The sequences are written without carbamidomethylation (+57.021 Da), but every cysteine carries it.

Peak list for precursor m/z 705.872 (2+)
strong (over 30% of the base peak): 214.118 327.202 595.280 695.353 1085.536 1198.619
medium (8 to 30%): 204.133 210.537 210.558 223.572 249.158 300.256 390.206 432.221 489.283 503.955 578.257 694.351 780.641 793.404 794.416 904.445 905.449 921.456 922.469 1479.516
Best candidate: NVLYQVVYNNGK, 0.99
Mods: none; Backbone bonds with an ion: 6 of 11; Neutral mass: 1409.729 Da
Interpreted peaks: y2 (204.133), b2 (214.118), b3 (327.202), y4 (432.221), y5-NH3 (578.257), y5 (595.280), y6 (694.351), y8-NH3 (904.445), y8-NH3 M+1 (905.449)

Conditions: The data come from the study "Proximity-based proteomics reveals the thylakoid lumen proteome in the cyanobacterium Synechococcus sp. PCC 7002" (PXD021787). Organisms in this study: Synechococcus sp. and Picosynechococcus sp. PCC 7002. Experimental condition: strain: PCC 7002; material: cells; medium: A+ medium, 37 °C, continuous light; treatment: biotin-phenol 2.5 mM 30 min then H2O2 10 mM 1 min (APEX2 labelling); extract: streptavidin enrichment of biotinylated proteins, on-bead trypsin digest. Proteolytic enzyme: trypsin. Instrument = Q Exactive HF-X. The software merged each recognised isotope cluster into one peak at charge 1.